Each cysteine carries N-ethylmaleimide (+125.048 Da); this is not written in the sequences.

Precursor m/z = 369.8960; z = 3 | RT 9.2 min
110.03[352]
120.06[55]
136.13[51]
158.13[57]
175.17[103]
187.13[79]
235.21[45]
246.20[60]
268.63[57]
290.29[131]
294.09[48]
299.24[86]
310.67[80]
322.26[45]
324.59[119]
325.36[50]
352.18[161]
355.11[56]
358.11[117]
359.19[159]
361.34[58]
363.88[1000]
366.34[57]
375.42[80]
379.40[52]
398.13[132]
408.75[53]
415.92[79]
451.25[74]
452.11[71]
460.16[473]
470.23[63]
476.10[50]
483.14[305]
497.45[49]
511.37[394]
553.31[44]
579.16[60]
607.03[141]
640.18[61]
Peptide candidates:
1. RIGALHTIAR 99%
Molecular formula: C48H86N18O12
Monoisotopic mass: 1106.6673 Da
Error: -1.0 ppm
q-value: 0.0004
Observed mass: 1106.666 Da
Order taken from the database: R1-A4
Identified fragments: Imm-H at 110.03 | y1-NH3 at 158.13 | y1 at 175.17 | y2 at 246.20 | y5-H2O++ at 290.29 | y5++ or a3 at 299.24 | b6++ at 324.59 | y3 at 359.19 | prec-H2O+++ at 363.88 | b7++ at 375.42 | b4 at 398.13 | y4 at 460.16 | b5 at 511.37

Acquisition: The proteins had been digested by trypsin. Instrument: Orbitrap Fusion Lumos (fragmentation by HCD). Fragment m/z values are accurate only to about 0.5.